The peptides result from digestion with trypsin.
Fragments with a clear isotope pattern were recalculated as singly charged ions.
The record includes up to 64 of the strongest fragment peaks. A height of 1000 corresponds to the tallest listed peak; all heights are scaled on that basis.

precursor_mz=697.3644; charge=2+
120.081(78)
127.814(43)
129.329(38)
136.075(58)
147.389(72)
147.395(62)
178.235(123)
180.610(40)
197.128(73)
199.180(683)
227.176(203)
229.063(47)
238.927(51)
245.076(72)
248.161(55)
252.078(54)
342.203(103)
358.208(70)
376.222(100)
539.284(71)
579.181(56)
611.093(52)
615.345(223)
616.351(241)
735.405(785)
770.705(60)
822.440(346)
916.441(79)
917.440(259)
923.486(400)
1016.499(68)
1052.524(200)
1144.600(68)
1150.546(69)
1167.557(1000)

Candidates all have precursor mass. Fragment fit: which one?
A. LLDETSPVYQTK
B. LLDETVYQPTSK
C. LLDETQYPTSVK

The answer is A, LLDETSPVYQTK. Matching the b and y ions to the spectrum gives 10 for A, 6 for B and 6 for C.

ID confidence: 99%
What each peak is: {"248.16": "y2", "376.22": "y3", "539.28": "y4", "735.41": "y6", "822.44": "y7", "923.49": "y8", "1052.52": "y9", "1167.56": "y10", "227.18": "b2", "342.20": "b3", "358.21": "y3-H2O", "199.18": "a2", "197.13": "int(PV)", "245.08": "int(DE)", "136.08": "imm. Y"}